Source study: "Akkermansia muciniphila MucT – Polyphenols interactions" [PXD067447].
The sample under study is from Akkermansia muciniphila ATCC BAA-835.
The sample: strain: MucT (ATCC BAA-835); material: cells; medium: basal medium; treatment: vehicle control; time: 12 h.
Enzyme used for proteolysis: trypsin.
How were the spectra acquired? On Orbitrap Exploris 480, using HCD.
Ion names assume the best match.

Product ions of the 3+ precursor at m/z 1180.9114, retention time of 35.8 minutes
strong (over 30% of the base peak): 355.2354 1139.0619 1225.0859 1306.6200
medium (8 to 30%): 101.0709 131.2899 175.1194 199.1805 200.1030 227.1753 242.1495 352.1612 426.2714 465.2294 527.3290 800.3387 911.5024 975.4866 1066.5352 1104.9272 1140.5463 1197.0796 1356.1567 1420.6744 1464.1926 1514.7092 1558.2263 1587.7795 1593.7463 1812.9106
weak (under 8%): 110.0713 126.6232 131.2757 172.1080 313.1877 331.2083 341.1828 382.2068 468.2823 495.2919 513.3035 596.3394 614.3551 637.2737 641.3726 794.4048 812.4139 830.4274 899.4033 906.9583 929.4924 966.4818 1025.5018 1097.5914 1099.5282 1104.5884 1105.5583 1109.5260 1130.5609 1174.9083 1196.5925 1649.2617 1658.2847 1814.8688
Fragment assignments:
y1 +R 175.12
y3 +GV 331.21
y5 +PV 527.33
y6 +N 641.37
y9 +GNV 911.50
y10 +W 1097.59
y14 1587.78
y14 2+ 794.40
y16 +PQ 1812.91
y16 2+ 906.96
y17 2+ +H 975.49
y20 2+ +PMV 1139.06
y21 2+ +D 1196.59
y22 2+ +G 1225.09
y23 2+ +Y 1306.62
y24 2+ +V 1356.16
y25 2+ +E 1420.67
y26 2+ +S 1464.19
y27 2+ +T 1514.71
y28 2+ +S 1558.23
y29 2+ +A 1593.75
b2 +IL 227.18
b3 +Q 355.24
b4 +A 426.27
b5 +S 513.30
b6 +T 614.36
b8 +SE 830.43
b9 +V 929.49
y17-H2O 2+ 966.48
y20-NH3 2+ 1130.56
y30-NH3 2+ 1649.26
b5-H2O 495.29
b6-H2O 596.34
b8-H2O 812.41
a2 199.18
precursor-H2O 3+ 1174.91
int(QA-CO) 172.11
int(QA) 200.10
int(LQ) 242.15
int(LQA) 313.19
int(PMVH) 465.23
Imm-Q 101.07
Imm-H 110.07
ID: ILQASTSEVYGDPMVHPQPETYWGNVNPVGVR
Reliability: 99%
Close rivals: -
Elemental formula: C158H238N42O49S | Calculated mass: 3539.7144 Da | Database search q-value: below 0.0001 | From protein: UDP-glucuronate decarboxylase (Amuc_1726, B2UMI8) | Taxon: Akkermansia muciniphila | Observed mass: 3539.712 Da | Order not fixed by the main ion series: P13-V15, P17-Q18, P19-Y22, G24-V26, P28-V29, G30-V31